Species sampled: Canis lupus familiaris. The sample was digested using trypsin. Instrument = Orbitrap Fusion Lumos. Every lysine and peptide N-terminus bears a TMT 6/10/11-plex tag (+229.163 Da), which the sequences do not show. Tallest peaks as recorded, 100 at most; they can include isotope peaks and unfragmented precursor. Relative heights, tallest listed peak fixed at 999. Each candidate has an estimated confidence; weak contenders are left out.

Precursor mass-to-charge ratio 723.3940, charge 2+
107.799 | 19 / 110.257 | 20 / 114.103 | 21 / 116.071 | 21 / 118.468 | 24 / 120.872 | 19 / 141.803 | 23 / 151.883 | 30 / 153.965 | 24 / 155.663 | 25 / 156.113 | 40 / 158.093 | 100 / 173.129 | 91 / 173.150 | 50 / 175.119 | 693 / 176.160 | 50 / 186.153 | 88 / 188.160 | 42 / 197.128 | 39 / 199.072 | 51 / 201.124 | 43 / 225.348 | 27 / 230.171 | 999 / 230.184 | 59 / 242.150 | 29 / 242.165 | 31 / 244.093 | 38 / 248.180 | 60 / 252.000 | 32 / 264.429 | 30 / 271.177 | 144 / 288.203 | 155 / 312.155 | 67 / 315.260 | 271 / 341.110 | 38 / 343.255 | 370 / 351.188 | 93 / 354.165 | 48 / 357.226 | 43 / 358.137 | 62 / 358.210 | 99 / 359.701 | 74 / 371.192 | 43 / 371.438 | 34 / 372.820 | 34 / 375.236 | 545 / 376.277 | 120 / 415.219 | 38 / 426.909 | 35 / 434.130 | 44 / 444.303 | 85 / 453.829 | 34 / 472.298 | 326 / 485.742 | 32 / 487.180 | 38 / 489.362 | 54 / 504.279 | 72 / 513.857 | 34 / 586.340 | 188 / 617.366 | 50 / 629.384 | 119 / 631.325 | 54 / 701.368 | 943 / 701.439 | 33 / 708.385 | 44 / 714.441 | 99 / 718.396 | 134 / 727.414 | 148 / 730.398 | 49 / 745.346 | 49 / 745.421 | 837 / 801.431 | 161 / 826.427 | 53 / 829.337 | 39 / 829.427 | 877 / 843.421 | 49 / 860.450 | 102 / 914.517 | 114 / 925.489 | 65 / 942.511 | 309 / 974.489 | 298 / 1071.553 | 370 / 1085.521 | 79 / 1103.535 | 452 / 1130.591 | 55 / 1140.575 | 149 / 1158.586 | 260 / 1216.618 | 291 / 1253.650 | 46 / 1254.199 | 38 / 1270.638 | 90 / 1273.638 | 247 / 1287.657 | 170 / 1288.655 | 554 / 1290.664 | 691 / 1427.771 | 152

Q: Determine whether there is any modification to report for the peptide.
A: No, nothing to report.

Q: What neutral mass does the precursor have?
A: In daltons, 1444.773, from (m/z − 1.00728) × 2.

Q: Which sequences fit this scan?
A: LENDQIESLR, 0.99

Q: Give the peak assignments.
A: 230.171: whole tag | 701.368: b4 | 829.427: b5 | 745.421: y6 | 175.119: y1 | 375.236: y3 | 1103.535: y9 | 343.255: b1 | 1071.553: b7 | 472.298: b2 | 942.511: b6 | 974.489: y8 | 315.260: a1 | 1158.586: b8 | 586.340: b3 | 801.431: a5 | 288.203: y2 | 1140.575: b8-H2O | 727.414: y6-H2O | 271.177: y2-NH3 | 914.517: a6 | 860.450: y7 | 158.093: y1-NH3 | 358.210: y3-NH3 | 173.129: SL-CO internal | 444.303: a2 | 1085.521: y9-H2O | 504.279: y4 | 925.489: b6-NH3 | 358.137: NDQ internal | 1130.591: a8 | 617.366: y5 | 843.421: y7-NH3 | 1253.650: b9-H2O | 357.226: y3-H2O | 371.192: QIE internal | 201.124: SL internal | 487.180: ENDQ internal | 244.093: EN internal | 242.150: QI internal

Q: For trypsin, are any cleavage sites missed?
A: It has none.

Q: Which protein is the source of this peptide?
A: Methionine--tRNA ligase, cytoplasmic (MARS1, A0A8C0MJ30), residues 805 to 814.

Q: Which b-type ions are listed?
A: b1, b2, b3, b4, b5, b6, b7 and b8.